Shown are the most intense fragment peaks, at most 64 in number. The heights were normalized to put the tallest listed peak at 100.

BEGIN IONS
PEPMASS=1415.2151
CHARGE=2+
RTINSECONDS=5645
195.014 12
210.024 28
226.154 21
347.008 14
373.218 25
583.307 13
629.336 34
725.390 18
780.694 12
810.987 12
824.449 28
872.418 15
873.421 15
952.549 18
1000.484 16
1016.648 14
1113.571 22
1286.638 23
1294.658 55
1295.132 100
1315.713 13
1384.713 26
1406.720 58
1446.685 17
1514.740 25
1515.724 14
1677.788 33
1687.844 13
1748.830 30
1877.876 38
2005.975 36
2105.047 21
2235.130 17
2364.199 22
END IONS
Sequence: AGIPKEEVKEAYMGNVLQGGEGQAPTR - 0.90
Chemical formula: C121H197N35O41S
Theoretical neutral mass: 2828.4127 Da
Precursor mass error: +1.0 ppm
Bond coverage: 12 of 26
Species: Homo sapiens
Measured neutral mass: 2828.416 Da
Stretches of unproven order: A1-I3, P4-E7, M13-V16, G19-E21, G22-A24, P25-R27
Marked peaks: [(373.22, "y3"), (629.34, "y6"), (872.42, "y9"), (1000.48, "y10"), (1113.57, "y11"), (1514.74, "y15"), (1677.79, "y16"), (1748.83, "y17"), (1877.88, "y18"), (2005.98, "y19"), (2105.05, "y20"), (1294.66, "y24²⁺"), (725.39, "b7"), (824.45, "b8"), (952.55, "b9"), (1315.71, "b12"), (1406.72, "parent-NH3²⁺"), (226.15, "int. PK"), (583.31, "int. PKEEV"), (873.42, "y9 M+1")]

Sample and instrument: The study's record names Homo sapiens and Mus musculus. Digest: trypsin. For these measurements the instrument was Q Exactive.